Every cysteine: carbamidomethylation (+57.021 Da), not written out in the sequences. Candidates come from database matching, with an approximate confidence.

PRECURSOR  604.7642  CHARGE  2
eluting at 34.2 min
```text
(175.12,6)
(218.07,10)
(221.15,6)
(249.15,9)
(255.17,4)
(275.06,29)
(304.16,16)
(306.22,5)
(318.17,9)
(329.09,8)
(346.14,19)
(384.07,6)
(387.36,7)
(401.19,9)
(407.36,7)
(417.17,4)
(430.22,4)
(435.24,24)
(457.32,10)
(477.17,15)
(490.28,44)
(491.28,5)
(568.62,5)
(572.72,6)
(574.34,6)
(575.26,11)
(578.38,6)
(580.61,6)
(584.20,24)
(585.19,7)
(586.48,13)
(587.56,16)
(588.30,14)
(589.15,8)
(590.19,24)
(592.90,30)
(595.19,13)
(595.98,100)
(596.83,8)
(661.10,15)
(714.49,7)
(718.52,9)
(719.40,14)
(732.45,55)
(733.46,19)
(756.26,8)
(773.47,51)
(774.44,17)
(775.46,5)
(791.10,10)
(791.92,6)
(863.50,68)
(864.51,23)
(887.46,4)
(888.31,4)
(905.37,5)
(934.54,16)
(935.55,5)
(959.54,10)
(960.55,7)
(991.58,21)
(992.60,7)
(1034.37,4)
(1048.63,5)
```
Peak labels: y1 (175.12), b2 (218.07), b3 (275.06), y2 (304.16), a4 (318.17), b4 (346.14), b5 (477.17), y3 (490.28), y3 M+1 (491.28), b6-18 (588.30), precursor-18^2 (595.98), y5-18 (714.49), b7 (719.40), y5 (732.45), y5 M+1 (733.46), y6 (863.50), y6 M+1 (864.51), b8-18 (887.46), b8 (905.37), y7 (934.54), y7 M+1 (935.55), y8 (991.58), y8 M+1 (992.60), b9 (1034.37), y9 (1048.63)
Best match: CGGAMELWER
Confidence in the match: confident
Elemental formula: C50H77N15O16S2
Theoretical neutral mass: 1207.5114 Da
Share of listed intensity explained: 55%
Protein match: Uncharacterized protein (Tb06.4M18.330, Q584U8)
Location: 133-142
Order not fixed by the main ion series: E6-L7

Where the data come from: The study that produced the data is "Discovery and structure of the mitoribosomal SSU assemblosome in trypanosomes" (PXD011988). In terms of species, the sample is from Trypanosoma brucei brucei TREU927. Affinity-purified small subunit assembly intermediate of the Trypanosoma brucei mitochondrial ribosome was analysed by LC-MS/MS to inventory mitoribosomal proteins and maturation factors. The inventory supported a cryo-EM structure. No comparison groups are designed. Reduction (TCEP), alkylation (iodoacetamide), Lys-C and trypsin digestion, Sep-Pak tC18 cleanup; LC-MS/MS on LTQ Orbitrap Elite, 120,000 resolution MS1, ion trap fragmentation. The sample: strain: TREU927; material: affinity-purified mitoribosomal small subunit assembly intermediate. Protein cleavage by trypsin. MS used: LTQ Orbitrap Elite. Fragment m/z values are accurate only to about 0.5.